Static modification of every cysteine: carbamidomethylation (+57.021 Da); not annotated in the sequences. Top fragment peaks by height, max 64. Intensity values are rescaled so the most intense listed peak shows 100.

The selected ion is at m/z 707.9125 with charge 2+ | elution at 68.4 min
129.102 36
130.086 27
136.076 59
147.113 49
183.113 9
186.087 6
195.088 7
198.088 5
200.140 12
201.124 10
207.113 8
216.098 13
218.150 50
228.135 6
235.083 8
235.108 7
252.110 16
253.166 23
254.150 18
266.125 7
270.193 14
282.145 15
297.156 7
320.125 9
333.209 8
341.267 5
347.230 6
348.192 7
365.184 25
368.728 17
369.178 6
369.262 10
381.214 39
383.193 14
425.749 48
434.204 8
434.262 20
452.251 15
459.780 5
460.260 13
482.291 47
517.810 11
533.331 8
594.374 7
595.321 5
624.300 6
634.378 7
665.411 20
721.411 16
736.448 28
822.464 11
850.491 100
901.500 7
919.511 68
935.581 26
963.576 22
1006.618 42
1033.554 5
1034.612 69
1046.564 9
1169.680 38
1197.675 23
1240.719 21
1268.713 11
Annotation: 129.102 -> y1-H2O, 130.086 -> y1-NH3, 136.076 -> immonium Y, 147.113 -> y1, 186.087 -> internal-AN, 200.140 -> y2-H2O, 201.124 -> y2-NH3, 207.113 -> internal-AY-CO, 218.150 -> y2, 228.135 -> internal-NL, 235.108 -> internal-AY, 253.166 -> b2-NH3, 254.150 -> internal-VPG, 270.193 -> b2, 297.156 -> internal-PGAA, 333.209 -> b7++, 341.267 -> a3, 348.192 -> internal-LAY, 368.728 -> b8++, 369.262 -> b3, 381.214 -> y3, 425.749 -> b9++, 452.251 -> y4, 482.291 -> b10++, 517.810 -> b11++, 594.374 -> b6, 665.411 -> b7, 736.448 -> b8, 850.491 -> b9, 935.581 -> a10, 963.576 -> b10, 1006.618 -> a11, 1034.612 -> b11, 1046.564 -> y11, 1169.680 -> a12, 1197.675 -> b12, 1240.719 -> a13, 1268.713 -> b13
Suggested sequence: LRVPGAAANLAYAK
Reliability: confident, 99%
Modifications: none | Formula: C64H107N19O17 | Calculated mass: 1413.8092 Da | Mass error: +0.9 ppm | Source protein: Sialic acid-binding periplasmic protein SiaP (siaP, D5RBC6) | Measured neutral mass: 1413.810 Da | Order not fixed by the main ion series: L1-R2, P4-A6

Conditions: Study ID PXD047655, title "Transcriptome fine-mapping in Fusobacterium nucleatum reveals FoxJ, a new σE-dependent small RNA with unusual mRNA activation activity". Sampled organism(s): Fusobacterium nucleatum subsp. nucleatum ATCC 23726. Sample details: strain: ATCC 23726; material: cells; genome: NZ_CP028109.1. Proteins were proteolysed with trypsin. How were the spectra acquired? On Orbitrap Fusion, using HCD.